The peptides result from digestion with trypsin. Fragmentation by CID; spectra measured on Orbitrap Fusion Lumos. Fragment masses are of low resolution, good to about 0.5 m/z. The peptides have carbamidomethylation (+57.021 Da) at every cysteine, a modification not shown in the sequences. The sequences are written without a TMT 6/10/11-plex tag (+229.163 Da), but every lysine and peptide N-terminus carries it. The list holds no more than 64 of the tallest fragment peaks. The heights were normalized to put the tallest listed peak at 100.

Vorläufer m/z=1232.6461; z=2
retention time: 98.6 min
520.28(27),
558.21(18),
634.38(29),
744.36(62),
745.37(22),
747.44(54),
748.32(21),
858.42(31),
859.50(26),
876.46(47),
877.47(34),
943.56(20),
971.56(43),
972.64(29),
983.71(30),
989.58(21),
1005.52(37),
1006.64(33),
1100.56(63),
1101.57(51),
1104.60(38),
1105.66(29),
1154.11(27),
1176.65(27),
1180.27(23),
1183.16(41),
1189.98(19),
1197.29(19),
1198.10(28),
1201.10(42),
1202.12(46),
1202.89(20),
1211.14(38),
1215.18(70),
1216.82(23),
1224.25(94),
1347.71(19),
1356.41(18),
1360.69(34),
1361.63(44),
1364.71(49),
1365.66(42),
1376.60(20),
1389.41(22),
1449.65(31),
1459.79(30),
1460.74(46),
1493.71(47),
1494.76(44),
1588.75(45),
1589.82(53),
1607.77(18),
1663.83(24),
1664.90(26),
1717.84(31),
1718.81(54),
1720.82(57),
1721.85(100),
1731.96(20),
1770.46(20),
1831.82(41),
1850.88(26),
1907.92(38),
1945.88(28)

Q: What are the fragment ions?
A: 520.28: y3 +SGK | 634.38: y4 +N | 747.44: y5 +L | 876.46: y6 +E | 1005.52: y7 +E | 1104.60: y8 +V | 1364.71: y10 +EM | 1493.71: y11 +E | 1663.83: y13 +GL | 1720.82: y14 +G | 558.21: b4 | 744.36: b6 +GE | 858.42: b8 +GG | 971.56: b9 +L | 1100.56: b10 +E | 1360.69: b12 +EM | 1459.79: b13 +V | 1588.75: b14 +E | 1717.84: b15 +E | 1347.71: y10-NH3 | 943.56: a9 | 745.37: b6+i | 748.32: y5+i | 972.64: b9+i | 1101.57: b10+i | 1105.66: y8+i | 1365.66: y10+i | 1494.76: y11+i | 1664.90: y13+i

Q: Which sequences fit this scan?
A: VAGTGEGGLEEMVEELNSGK (prob. 99%)

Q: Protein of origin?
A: Drebrin-like protein (DBNL, Q9UJU6), residues 42 to 61.

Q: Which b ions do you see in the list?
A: b4, b6, b8, b9, b10, b12, b13, b14 and b15.

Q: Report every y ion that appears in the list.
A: y3, y4, y5, y6, y7, y8, y10, y11, y13 and y14.